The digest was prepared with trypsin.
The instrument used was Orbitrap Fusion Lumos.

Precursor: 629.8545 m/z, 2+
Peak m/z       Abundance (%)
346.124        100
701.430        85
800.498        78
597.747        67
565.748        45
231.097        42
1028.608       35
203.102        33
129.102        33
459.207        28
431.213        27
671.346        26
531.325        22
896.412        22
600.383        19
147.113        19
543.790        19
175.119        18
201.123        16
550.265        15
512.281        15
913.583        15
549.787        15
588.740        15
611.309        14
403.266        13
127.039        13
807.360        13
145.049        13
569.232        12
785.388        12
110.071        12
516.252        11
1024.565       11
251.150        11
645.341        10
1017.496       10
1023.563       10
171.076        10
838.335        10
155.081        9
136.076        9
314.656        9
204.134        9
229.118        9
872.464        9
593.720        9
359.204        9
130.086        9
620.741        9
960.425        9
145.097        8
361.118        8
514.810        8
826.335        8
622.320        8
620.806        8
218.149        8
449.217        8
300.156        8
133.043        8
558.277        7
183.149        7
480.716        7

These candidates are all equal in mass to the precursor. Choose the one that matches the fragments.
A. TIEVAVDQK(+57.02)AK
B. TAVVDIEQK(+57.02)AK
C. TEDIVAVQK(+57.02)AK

Answer: C, TEDIVAVQK(+57.02)AK. Tally of matched b and y ions: 4 for A, 4 for B and 13 for C.

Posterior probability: 0.90
What each peak is: 129.10 is y1-H2O, 130.09 is y1-NH3, 147.11 is y1, 201.12 is y2-NH3, 203.10 is a2, 218.15 is y2, 229.12 is internal DI, 231.10 is b2, 346.12 is b3, 403.27 is y3, 431.21 is a4, 459.21 is b4, 512.28 is b9-H2O++, 514.81 is y9++, 531.33 is y4, 558.28 is b5, 611.31 is b6-H2O, 701.43 is y6, 800.50 is y7, 913.58 is y8, 1028.61 is y9